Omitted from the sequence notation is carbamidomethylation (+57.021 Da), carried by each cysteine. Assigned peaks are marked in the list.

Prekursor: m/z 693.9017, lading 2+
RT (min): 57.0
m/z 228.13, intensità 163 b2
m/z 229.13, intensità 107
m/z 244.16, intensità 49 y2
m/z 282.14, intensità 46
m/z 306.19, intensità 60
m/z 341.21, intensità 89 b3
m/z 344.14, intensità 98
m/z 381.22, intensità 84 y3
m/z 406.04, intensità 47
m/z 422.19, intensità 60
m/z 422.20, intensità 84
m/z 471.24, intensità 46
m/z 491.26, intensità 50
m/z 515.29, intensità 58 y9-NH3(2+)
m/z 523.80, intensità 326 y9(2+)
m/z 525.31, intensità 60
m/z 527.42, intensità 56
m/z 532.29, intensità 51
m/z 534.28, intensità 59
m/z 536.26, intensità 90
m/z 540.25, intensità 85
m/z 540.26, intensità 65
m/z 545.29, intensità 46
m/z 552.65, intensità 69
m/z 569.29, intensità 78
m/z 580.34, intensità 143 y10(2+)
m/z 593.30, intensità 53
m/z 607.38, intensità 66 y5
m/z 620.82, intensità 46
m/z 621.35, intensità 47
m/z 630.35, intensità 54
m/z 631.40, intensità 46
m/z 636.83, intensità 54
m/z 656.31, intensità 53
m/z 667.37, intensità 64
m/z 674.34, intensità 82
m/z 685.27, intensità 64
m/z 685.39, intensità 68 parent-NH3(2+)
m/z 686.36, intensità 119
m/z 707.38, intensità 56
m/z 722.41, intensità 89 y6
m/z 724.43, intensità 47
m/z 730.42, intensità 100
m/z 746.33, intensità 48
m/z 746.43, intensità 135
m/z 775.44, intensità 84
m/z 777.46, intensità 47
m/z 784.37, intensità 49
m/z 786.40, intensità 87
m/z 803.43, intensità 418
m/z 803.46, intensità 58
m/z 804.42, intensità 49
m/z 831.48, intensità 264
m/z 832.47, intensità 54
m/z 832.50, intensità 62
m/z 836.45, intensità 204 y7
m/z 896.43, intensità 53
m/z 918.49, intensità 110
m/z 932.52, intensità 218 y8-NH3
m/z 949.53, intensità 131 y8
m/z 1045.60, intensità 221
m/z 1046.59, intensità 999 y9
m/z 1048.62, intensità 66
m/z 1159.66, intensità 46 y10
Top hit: LNIPINDIIHPK (confidence 99%)
Calculated monoisotopic mass: 1385.8031 Da
Mass error: -10.3 ppm
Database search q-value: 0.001

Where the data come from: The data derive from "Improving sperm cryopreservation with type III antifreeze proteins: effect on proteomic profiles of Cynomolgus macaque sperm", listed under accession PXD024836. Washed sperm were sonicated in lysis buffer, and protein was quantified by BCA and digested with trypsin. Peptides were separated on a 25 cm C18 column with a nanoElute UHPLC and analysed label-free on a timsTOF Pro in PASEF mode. Sample conditions: organism: Macaca fascicularis; material: sperm. Digestion was done with trypsin. Tandem mass spectra were obtained on timsTOF Pro.